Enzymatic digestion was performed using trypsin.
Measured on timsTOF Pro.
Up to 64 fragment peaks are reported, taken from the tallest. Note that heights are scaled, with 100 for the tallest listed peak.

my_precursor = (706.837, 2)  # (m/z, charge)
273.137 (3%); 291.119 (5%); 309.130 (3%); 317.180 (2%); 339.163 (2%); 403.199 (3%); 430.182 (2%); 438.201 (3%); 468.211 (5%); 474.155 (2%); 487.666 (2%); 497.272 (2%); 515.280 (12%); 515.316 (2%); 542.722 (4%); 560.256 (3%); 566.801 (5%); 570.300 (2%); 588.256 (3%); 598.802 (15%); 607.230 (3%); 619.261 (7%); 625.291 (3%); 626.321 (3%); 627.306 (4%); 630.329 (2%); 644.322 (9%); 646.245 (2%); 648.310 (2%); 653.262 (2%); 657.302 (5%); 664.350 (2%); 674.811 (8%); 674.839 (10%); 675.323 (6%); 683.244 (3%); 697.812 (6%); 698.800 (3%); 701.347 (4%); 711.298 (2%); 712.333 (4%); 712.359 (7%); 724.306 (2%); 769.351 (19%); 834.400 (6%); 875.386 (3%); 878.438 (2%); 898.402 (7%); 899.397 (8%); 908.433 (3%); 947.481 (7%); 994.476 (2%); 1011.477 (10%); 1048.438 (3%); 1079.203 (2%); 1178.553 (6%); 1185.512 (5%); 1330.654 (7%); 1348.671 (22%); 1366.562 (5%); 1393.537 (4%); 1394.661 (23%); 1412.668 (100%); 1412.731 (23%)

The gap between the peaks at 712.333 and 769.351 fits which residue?
The residue mass of glycine (G) is 57.021, which matches the gap of 57.018.

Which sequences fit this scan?
TDGKLEGPFSM(ox)SK, probability 99%

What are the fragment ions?
317.180 y3-CH4SO, 468.211 y4, 497.272 b5-H2O, 515.280 b5, 566.801 y11-CH4SO++, 570.300 y10++, 598.802 y11++, 626.321 b6-H2O, 627.306 b6-NH3, 644.322 b6, 674.839 prec-CH4SO++, 701.347 b7, 712.333 y6, 769.351 y7, 834.400 y8-CH4SO, 898.402 y8, 947.481 y9-CH4SO, 1011.477 y9, 1412.668 prec

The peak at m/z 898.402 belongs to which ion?
What appears at m/z 898.402 is y8, namely the last 8 residues (EGPFSMSK), charge 1+.

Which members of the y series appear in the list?
y4, y6, y7, y8, y9, y10 and y11.

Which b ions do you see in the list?
b5, b6 and b7.

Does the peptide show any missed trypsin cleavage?
The enzyme failed to cut after K4, giving a count of 1.